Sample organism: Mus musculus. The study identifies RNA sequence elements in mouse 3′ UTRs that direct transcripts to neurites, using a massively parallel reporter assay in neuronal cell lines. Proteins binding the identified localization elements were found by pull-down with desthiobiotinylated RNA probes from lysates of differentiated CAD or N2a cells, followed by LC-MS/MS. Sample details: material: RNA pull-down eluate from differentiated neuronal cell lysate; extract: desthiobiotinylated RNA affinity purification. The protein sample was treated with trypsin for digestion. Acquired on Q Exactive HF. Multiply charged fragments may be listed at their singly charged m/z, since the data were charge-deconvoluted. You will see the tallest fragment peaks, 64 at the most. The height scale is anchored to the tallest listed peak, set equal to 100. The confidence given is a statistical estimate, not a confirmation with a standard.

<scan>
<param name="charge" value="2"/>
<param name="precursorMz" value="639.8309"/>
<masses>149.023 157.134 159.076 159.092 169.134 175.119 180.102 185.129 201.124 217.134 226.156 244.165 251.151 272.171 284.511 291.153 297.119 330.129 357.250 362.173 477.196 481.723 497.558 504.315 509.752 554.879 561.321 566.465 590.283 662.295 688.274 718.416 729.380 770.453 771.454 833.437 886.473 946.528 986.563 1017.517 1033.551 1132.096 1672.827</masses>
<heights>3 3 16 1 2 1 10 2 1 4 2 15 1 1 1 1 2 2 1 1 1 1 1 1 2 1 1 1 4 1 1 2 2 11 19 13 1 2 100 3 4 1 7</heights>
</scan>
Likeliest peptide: SASSLDDVFLPK (99%)
Formula: C57H91N13O20
Explained intensity: 24%
Bond coverage: 8 of 11
Protein match: Protein FAM193B (Fam193b, Q3U2K0)
Protein positions: 831-842
Taxon: Mus musculus
Precursor neutral mass: 1277.647 Da
Identified fragments:
159.076	b2
244.165	y2
833.437	y7
1033.551	y9
718.416	y6
330.129	int DDV
226.156	y2-H2O
946.528	y8
504.315	y4
357.250	y3
362.173	int DVF
477.196	int DDVF